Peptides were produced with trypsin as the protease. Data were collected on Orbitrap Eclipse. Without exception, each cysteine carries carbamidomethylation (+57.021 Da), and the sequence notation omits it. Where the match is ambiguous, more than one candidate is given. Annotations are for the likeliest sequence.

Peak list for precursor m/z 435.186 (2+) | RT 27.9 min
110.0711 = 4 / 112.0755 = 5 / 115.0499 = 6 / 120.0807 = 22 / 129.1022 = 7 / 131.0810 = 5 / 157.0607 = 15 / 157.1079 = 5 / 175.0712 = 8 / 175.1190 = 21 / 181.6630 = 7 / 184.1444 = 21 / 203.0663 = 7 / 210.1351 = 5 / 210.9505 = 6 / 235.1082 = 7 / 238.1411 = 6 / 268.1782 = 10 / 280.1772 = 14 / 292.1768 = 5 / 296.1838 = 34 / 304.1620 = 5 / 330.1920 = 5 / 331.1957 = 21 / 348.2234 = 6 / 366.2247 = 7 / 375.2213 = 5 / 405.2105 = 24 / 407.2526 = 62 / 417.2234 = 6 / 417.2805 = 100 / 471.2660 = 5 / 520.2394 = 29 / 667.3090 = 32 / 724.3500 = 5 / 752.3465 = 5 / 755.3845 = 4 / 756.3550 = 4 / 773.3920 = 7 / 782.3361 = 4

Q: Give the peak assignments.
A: 175.1190 is y1; 304.1620 is y2; 405.2105 is y3; 520.2394 is y4; 667.3090 is y5; 782.3361 is y6; 203.0663 is b2; 157.1079 is y1-H2O; 175.0712 is a2; 120.0807 is imm. F

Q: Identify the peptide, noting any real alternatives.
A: SDFDTER (prob. 99%)